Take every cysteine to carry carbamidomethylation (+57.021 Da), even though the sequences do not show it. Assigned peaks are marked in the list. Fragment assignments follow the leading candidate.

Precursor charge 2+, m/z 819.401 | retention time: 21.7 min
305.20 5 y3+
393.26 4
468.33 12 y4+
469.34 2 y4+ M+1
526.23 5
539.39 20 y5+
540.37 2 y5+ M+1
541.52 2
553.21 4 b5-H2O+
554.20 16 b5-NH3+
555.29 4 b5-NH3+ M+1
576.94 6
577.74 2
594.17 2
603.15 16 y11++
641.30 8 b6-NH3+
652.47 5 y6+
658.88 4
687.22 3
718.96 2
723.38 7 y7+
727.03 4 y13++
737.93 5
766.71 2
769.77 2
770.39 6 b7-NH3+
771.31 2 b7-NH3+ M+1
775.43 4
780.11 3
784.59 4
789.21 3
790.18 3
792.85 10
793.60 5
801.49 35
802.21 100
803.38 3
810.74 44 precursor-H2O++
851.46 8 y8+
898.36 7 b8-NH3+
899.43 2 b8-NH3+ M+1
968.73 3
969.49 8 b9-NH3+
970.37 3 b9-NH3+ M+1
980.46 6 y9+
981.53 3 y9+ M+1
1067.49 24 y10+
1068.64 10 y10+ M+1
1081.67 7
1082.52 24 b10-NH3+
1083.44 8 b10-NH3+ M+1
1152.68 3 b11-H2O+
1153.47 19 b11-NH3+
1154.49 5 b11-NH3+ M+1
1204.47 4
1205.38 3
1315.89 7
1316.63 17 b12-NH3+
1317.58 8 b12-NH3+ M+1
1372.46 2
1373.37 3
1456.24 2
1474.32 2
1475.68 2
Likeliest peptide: QGTFHSEQAIAYGTK (0.99)
PTMs: none | Formula: C72H108N20O24 | Theoretical neutral mass: 1636.7845 Da | Intensity explained: 56% | Cleavages seen: 10 of 14 | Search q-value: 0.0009 | Neutral mass: 1636.787 Da | Order taken from the database: Q1-G2, T3-F4, G13-K15

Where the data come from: Protein cleavage by trypsin. The experiment used CID for fragmentation. Low-resolution MS/MS; allow 0.5 m/z on fragment masses.